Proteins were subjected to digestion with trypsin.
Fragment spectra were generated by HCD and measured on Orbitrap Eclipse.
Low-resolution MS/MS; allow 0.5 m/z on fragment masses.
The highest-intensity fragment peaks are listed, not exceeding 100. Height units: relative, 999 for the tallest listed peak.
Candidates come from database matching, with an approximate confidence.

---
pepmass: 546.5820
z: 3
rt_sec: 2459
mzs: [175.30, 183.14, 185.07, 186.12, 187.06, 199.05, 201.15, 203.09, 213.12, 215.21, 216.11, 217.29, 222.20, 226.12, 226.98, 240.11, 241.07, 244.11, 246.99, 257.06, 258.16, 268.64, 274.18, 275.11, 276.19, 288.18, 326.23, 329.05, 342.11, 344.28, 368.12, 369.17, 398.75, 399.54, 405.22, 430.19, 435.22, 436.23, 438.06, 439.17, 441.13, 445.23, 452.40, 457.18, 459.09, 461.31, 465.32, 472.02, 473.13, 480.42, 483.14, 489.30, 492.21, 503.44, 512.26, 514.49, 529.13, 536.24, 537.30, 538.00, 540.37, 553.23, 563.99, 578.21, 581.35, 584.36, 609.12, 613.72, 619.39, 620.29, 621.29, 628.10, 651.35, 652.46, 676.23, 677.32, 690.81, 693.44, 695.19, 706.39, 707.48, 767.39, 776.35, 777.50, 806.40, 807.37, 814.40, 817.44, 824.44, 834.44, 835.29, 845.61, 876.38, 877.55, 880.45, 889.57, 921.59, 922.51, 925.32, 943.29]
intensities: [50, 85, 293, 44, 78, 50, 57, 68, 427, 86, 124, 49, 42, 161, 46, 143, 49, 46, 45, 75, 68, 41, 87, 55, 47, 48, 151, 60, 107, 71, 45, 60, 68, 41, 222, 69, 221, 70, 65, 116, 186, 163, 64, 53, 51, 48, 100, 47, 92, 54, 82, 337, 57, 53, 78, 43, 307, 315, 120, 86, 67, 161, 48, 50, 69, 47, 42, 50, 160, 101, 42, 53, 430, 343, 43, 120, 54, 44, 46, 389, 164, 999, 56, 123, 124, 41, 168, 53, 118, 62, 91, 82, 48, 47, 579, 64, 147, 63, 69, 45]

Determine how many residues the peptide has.
Length: 13 residues.

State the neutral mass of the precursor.
1636.724 Da; that is (m/z − 1.00728) times 3.

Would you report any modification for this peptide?
No, none.

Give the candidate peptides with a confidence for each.
EKPQPDEYDMMVR (0.99)

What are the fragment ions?
240.11,b2-H2O
274.18,y2
326.23,y5²⁺
405.22,y3
465.32,b4-H2O
483.14,b4
536.24,y4
537.30,y4 iso1
651.35,y5
677.32,b6-H2O
806.40,b7-H2O
807.37,b7-H2O iso1
814.40,y6
824.44,b7

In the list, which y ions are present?
y2, y3, y4, y5 and y6.

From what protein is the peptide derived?
Nucleolar protein 14 (Nop14, Q8R3N1), residues 244 to 256.